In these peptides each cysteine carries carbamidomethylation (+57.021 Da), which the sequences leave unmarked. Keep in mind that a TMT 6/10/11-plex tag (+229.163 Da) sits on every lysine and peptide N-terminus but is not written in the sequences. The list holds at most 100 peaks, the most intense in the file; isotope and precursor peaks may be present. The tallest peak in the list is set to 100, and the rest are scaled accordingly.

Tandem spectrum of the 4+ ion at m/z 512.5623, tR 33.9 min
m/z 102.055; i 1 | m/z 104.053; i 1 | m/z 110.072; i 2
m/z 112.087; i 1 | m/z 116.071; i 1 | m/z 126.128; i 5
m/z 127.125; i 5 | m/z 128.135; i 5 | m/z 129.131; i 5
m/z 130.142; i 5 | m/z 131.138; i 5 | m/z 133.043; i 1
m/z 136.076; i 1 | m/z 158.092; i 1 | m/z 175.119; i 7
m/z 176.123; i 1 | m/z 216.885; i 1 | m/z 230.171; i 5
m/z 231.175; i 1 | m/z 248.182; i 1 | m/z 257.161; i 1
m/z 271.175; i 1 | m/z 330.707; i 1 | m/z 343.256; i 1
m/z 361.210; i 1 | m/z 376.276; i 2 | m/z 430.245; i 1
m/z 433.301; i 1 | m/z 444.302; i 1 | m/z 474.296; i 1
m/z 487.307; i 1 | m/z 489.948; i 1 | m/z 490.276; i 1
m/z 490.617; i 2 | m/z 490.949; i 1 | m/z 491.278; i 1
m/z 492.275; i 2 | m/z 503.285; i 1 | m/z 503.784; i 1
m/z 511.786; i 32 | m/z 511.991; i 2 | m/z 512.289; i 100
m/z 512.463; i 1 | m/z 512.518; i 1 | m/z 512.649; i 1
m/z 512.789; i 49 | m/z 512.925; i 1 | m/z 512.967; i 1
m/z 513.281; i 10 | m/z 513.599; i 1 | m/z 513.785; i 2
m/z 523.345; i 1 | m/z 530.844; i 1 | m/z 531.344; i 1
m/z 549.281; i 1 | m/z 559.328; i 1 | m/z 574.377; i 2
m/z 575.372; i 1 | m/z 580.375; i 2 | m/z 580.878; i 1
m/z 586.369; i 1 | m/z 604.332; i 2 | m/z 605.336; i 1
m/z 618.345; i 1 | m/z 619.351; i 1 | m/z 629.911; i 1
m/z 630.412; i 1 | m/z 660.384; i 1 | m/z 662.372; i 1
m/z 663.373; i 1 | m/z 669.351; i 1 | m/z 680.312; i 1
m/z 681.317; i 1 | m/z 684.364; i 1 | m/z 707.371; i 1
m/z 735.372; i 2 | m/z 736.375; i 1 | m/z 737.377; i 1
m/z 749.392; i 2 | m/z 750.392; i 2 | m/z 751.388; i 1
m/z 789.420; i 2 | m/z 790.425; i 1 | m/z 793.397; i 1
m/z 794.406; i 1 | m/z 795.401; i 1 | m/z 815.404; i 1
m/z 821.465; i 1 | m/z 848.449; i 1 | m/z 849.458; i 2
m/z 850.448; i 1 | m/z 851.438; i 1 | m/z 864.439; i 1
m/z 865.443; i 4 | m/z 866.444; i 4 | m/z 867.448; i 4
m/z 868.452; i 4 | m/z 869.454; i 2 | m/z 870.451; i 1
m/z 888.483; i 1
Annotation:
376.276  y1
574.377  y3
530.844  y5²⁺
580.375  y6²⁺
629.911  y7²⁺
444.302  b2
559.328  b3
660.384  b4
789.420  b5
888.483  b6
102.055  immonium E
230.171  whole tag
126.128  tag reporter
127.125  tag reporter
128.135  tag reporter
129.131  tag reporter
130.142  tag reporter
131.138  tag reporter
231.175  whole tag iso1
531.344  y5²⁺ iso1
580.878  y6²⁺ iso1
630.412  y7²⁺ iso1
790.425  b5 iso1
Candidates:
* TLDTEVVEKPTK [99%]
PTMs: only the fixed ones; Molecular formula: C83[13C]12H162N17[15N]3O28; Calculated monoisotopic mass: 2046.2181 Da; Intensity explained: 16%; Backbone bonds with an ion: 8 of 11; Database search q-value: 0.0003; Order not shown by the fragments: T1-L2, E8-K9, P10-T11

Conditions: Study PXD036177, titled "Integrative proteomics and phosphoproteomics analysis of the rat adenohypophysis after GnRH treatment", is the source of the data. Species of origin: Rattus norvegicus. The sample: material: adenohypophysis; multiplexed conditions: negative control and GnRH (gonadorelin) treated. The protease used was trypsin. Instrument and fragmentation method: Q Exactive HF, HCD.